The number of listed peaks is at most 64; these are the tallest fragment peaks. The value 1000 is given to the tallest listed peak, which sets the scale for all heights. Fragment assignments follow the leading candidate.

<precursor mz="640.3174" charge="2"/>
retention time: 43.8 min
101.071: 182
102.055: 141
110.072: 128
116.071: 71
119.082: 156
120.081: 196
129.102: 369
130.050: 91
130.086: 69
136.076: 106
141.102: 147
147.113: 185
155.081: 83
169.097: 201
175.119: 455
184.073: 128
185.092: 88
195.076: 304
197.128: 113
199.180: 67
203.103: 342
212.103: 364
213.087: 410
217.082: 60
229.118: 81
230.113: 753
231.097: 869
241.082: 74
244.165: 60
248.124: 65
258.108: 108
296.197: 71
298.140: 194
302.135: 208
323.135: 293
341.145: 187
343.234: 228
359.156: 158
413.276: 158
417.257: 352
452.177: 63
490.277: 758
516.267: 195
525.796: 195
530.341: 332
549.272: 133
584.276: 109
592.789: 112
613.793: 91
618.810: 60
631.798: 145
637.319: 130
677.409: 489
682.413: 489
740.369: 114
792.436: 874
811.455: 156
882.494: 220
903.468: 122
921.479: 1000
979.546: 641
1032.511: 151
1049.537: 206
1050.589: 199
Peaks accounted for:
175.119,y1 +R
417.257,y2 +K[+114.0429]
530.341,y3 +L
677.409,y4 +F
792.436,y5 +D
921.479,y6 +E
1049.537,y7 +Q
130.050,b1 +[+42.0106]-S
231.097,b2 +T
359.156,b3 +Q
903.468,y6-H2O
1032.511,y7-NH3
516.267,y7-H2O++
213.087,b2-H2O
341.145,b3-H2O
102.055,a1
203.103,a2
631.798,precursor-NH3++
212.103,int TQ-H2O
230.113,int TQ
258.108,int QE
101.071,Q immonium
120.081,F immonium
Peptide call: [+42.0106]-STQEDFLK[+114.0429]R
Confidence in the match: secure, 99%
Modifications: acetylation on the N-terminus and a diglycine remnant of ubiquitin on K8
Molecular formula: C54H86N16O20
Calculated monoisotopic mass: 1278.6204 Da
Mass error: -0.1 ppm
Matched intensity: 53%
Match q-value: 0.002
From protein: Adenylyl cyclase-associated protein (cas-1, H2L023)
Protein positions: 2-10
Observed mass: 1278.620 Da

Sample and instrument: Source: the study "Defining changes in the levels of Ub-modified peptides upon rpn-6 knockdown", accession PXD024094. Origin (species): Caenorhabditis elegans. Conditions of this sample: material: whole worms; genotype: wild type; time: day 5 of adulthood; extract: diGly (K-ε-GG) peptide enrichment; treatment: vector RNAi (control). Proteins were digested with trypsin. Data were collected with HCD fragmentation on Q Exactive HF.